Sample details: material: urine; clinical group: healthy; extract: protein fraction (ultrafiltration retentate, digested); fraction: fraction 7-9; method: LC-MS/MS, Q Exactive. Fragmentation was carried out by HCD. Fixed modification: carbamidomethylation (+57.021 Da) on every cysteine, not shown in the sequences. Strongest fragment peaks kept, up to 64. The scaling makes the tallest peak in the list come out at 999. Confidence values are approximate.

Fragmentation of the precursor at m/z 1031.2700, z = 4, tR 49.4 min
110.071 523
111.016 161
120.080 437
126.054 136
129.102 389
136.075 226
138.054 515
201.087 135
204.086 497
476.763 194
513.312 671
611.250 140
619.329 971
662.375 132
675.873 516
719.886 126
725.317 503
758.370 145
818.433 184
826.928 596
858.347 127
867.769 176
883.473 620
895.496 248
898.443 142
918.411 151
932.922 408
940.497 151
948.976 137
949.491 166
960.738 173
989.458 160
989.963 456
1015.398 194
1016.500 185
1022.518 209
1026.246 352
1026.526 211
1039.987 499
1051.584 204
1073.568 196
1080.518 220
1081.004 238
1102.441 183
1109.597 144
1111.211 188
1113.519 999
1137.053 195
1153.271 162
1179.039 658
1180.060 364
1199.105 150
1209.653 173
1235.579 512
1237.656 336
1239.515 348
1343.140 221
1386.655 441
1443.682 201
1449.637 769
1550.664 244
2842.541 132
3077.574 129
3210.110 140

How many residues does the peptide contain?
37 residues in total.

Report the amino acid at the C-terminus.
Residue: arginine (R).

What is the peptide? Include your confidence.
LKRDPGIDGVGEISSQLMFTISQVTPLHSGTYQCCAR
Conf.: 90%

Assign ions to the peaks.
H immonium: 110.071
F immonium: 120.080
Y immonium: 136.075
b9++: 476.763
b4+: 513.312
y10-H2O++: 611.250
b12++: 619.329
b13++: 675.873
y12++: 725.317
b16++: 826.928
b17++: 883.473
b8+: 895.496
y16++: 932.922
y17++: 989.458
y8+: 1015.398
b19++: 1022.518
y18++: 1039.987
b10+: 1051.584
y9+: 1102.441
y19++: 1113.519
y20++: 1179.039
a12+: 1209.653
y21++: 1235.579
b12+: 1237.656
y10+: 1239.515
y23++: 1343.140
y24++: 1386.655
y12+: 1449.637
y13+: 1550.664

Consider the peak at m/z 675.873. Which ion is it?
At m/z 675.873: b13++, corresponding to the first 13 residues (LKRDPGIDGVGEI), charge 2+.

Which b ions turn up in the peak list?
b4, b8, b9, b10, b12, b13, b16, b17 and b19.

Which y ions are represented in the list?
y8, y9, y10, y12, y13, y16, y17, y18, y19, y20, y21, y23 and y24.

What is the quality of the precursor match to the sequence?
Expected m/z 1031.2606; deviation +9.1 ppm.